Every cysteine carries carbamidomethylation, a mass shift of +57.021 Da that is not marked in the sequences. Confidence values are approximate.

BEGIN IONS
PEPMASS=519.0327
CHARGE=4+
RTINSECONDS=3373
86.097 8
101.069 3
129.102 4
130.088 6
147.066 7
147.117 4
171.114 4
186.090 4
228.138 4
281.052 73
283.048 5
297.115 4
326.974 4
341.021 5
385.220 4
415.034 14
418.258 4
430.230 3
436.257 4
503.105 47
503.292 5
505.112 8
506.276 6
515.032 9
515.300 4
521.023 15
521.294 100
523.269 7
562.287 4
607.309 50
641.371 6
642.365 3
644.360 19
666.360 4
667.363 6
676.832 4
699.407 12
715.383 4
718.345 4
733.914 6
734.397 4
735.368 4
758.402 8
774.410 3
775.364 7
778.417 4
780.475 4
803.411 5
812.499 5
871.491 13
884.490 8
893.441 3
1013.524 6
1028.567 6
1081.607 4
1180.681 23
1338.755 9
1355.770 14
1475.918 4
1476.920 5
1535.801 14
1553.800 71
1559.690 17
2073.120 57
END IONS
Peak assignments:
- y5, 607.31
- y6 +Q, 735.37
- y8 +TG, 893.44
- b2 +NL, 228.14
- b9, 1081.61
- b10 +V, 1180.68
- b11^2+ +T, 641.37
- b12 +G, 1338.76
- b13^2+ +Q, 733.91
- y1-18, 129.10
- y1-17, 130.09
- y6-17, 718.35
- y7-17, 775.36
- y10-18^2+, 523.27
- b14-18, 1535.80
- parent, 2073.12
- immonium L/I, 86.10
Proposed peptide: NLVIRREEAVTGQSEMLK
Confidence: 0.90
Modifications: none | Elemental formula: C87H153N27O29S | Calculated monoisotopic mass: 2072.1048 Da | Mass error: -1.5 ppm | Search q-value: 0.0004 | Protein match: Small ribosomal subunit protein bS6 (rpsF, C3KE67) | Precursor neutral mass: 2072.102 Da

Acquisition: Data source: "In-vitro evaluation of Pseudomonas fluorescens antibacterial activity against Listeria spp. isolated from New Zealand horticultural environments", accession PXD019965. Sample source (organism): Pseudomonas fluorescens. Sample details: material: cells; medium: BHI broth; time: 24 h growth; extract: whole-cell lysate, tryptic digest. For digestion, trypsin was used. The mass spectrometer used for acquisition was TripleTOF 6600.